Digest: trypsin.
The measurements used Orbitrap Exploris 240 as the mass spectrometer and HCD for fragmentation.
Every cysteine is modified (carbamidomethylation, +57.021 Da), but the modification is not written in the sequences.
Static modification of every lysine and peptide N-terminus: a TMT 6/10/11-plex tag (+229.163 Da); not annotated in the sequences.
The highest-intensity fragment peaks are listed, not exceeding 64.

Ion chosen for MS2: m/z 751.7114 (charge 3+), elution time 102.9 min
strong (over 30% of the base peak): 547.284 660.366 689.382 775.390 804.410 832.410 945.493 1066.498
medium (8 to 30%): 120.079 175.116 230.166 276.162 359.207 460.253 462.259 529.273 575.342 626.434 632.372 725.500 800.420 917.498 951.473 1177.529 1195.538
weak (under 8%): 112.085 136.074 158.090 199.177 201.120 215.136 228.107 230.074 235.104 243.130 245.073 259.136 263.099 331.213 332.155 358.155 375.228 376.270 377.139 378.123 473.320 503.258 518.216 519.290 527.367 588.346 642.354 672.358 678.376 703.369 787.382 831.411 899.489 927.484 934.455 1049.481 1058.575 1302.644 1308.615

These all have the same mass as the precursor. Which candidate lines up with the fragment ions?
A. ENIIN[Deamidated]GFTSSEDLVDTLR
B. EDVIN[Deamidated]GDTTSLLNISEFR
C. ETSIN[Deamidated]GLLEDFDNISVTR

C
Looking at matched b and y ions, we get 2 for A, 2 for B and 19 for C.

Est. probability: 99%
Fragment assignments: 832.410 (b6) | 945.493 (b7) | 547.284 (b3) | 689.382 (y6) | 660.366 (b4) | 804.410 (y7) | 1066.498 (y9) | 775.390 (b5) | 951.473 (y8) | 462.259 (y4) | 120.079 (immonium F) | 1195.538 (y10) | 917.498 (a7) | 175.116 (y1) | 632.372 (a4) | 460.253 (b2) | 359.207 (b1) | 230.166 (tag ion) | 276.162 (y2) | 529.273 (b3-H2O) | 575.342 (y5) | 1177.529 (y10-H2O) | 259.136 (y2-NH3) | 235.104 (internal DF-CO) | 642.354 (b4-H2O) | 1308.615 (y11) | 375.228 (y3) | 243.130 (internal LE) | 1058.575 (b8) | 358.155 (internal LED) | 263.099 (internal DF) | 519.290 (a3) | 215.136 (internal LE-CO) | 158.090 (y1-NH3) | 927.484 (b7-H2O) | 230.074 (internal DN) | 331.213 (a1) | 377.139 (internal FDN) | 201.120 (internal SI) | 787.382 (y7-NH3) | 672.358 (y6-NH3) | 934.455 (y8-NH3) | 245.073 (internal ED) | 1049.481 (y9-NH3) | 1302.644 (b10) | 112.085 (immonium R-NH3) | 378.123 (internal DFD)